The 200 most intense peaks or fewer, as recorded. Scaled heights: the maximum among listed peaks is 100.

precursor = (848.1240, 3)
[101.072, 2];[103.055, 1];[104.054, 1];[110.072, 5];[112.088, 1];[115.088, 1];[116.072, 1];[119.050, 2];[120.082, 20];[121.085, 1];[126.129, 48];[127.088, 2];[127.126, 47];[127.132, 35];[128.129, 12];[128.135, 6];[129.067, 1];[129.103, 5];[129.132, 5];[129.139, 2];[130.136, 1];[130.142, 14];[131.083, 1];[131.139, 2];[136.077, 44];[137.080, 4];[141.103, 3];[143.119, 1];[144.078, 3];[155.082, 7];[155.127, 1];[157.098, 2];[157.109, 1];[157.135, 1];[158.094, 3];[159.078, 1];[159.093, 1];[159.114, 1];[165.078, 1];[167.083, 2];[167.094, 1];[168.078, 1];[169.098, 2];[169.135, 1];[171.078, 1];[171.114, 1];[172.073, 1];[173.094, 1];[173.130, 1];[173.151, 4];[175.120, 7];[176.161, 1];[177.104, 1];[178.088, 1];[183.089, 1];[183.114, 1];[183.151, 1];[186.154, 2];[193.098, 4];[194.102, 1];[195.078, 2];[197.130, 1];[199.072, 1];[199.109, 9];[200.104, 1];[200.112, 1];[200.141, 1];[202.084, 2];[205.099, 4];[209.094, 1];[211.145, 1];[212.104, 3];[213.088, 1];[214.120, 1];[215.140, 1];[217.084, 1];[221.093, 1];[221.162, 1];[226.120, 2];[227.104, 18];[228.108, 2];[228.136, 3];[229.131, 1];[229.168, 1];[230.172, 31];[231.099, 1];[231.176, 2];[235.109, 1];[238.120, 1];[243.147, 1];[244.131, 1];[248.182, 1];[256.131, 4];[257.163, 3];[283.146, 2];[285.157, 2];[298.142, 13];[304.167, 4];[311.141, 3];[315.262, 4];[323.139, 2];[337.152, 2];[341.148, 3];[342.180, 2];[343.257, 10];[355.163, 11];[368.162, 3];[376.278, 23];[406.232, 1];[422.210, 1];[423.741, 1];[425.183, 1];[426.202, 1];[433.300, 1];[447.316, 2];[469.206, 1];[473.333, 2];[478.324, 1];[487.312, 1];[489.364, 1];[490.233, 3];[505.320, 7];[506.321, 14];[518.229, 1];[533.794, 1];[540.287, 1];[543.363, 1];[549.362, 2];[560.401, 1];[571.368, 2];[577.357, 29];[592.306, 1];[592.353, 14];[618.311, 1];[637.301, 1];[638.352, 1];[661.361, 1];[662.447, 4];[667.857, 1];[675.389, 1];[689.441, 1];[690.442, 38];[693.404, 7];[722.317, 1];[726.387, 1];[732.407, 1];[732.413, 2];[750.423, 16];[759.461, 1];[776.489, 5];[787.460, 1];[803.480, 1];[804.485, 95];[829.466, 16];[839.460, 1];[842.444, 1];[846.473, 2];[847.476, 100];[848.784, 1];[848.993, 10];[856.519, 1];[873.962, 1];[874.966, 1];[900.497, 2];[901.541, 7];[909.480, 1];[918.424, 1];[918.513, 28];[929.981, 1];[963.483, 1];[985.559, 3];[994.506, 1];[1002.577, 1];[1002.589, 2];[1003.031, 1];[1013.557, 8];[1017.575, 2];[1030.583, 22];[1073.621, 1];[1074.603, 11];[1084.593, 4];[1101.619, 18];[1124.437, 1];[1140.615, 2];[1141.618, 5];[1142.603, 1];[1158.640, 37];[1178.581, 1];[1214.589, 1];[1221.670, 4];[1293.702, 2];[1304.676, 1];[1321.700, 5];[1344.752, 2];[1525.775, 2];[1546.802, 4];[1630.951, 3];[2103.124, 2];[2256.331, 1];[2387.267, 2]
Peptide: (+229.16)-LYAINPEAGYFGVAPGTSEK(+229.16)
Confidence in the match: confident, 99%
Mods: a TMT 6/10/11-plex tag on the N-terminus and a TMT 6/10/11-plex tag on K20 | Chemical formula: C112[13C]8H182N24[15N]2O34 | Calculated mass: 2541.3521 Da | Precursor error: -0.8 ppm | Intensity explained: 78% | Cleavages seen: 18 of 19 | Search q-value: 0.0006 | Protein match: Phosphoenolpyruvate carboxykinase [GTP] (pepck, Q0K5F4) | Organism: Cupriavidus necator | Measured neutral mass: 2541.350 Da
Fragment matches: [(101.072, "int. AG-CO"), (120.082, "Imm-F"), (121.085, "Imm-F M+1"), (126.129, "reporter ion"), (127.088, "int. PG-CO"), (127.126, "reporter ion"), (127.132, "reporter ion"), (128.129, "reporter ion"), (128.135, "reporter ion"), (129.067, "int. AG"), (129.103, "int. GV-CO"), (129.132, "reporter ion"), (129.139, "reporter ion"), (130.136, "reporter ion"), (130.142, "reporter ion"), (131.083, "int. GT-CO"), (131.139, "reporter ion"), (136.077, "Imm-Y"), (137.080, "Imm-Y M+1"), (141.103, "int. AP-CO"), (143.119, "int. VA-CO"), (155.082, "int. PG"), (157.098, "int. GV"), (159.078, "int. GT"), (169.098, "int. AP"), (171.114, "int. VA"), (177.104, "int. FG-CO"), (193.098, "int. GY-CO"), (194.102, "int. GY-CO M+1"), (199.072, "int. SE-H2O"), (199.109, "int. PE-CO"), (200.112, "int. PE-CO M+1"), (200.141, "int. IN-CO"), (205.099, "int. FG"), (209.094, "int. PE-H2O"), (212.104, "int. NP"), (217.084, "int. SE"), (221.093, "int. GY"), (226.120, "int. APG"), (227.104, "int. PE"), (228.108, "int. PE M+1"), (228.136, "int. IN"), (230.172, "whole tag"), (231.176, "whole tag M+1"), (235.109, "int. YA"), (238.120, "int. PGT-H2O"), (256.131, "int. PGT"), (283.146, "int. YF-CO"), (298.142, "int. PEA"), (304.167, "int. FGV"), (311.141, "int. YF"), (315.262, "a1"), (323.139, "int. NPE-H2O"), (341.148, "int. NPE"), (343.257, "b1"), (355.163, "int. PEAG"), (368.162, "int. GYF"), (376.278, "y1"), (425.183, "int. GYFG"), (478.324, "a2"), (487.312, "y2-H2O"), (505.320, "y2"), (506.321, "b2"), (518.229, "int. PEAGY"), (549.362, "a3"), (577.357, "b3"), (592.353, "y3"), (662.447, "a4"), (675.389, "y4-H2O"), (690.442, "b4"), (693.404, "y4"), (732.413, "y5-H2O"), (750.423, "y5"), (776.489, "a5"), (787.460, "b5-NH3"), (804.485, "b5"), (829.466, "y6-H2O"), (900.497, "y7-H2O"), (901.541, "b6"), (918.513, "y7"), (1002.589, "a7"), (1013.557, "b7-NH3"), (1017.575, "y8"), (1030.583, "b7"), (1073.621, "a8"), (1074.603, "y9"), (1084.593, "b8-NH3"), (1101.619, "b8"), (1141.618, "b9-NH3"), (1158.640, "b9"), (1221.670, "y10"), (1293.702, "a10"), (1304.676, "b10-NH3"), (1321.700, "b10")]

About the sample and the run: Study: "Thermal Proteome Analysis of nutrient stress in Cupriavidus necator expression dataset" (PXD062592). The analysed material came from Cupriavidus necator H16. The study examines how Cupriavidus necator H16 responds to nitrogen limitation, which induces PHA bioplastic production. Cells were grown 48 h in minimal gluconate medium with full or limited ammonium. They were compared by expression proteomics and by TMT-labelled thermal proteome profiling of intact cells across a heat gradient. Recorded for this sample: strain: H16; material: cells. The digest was prepared with trypsin. Measured on Q Exactive. Peaks come from MaxQuant's processed lists, in which most multiply charged fragments are given as 1+.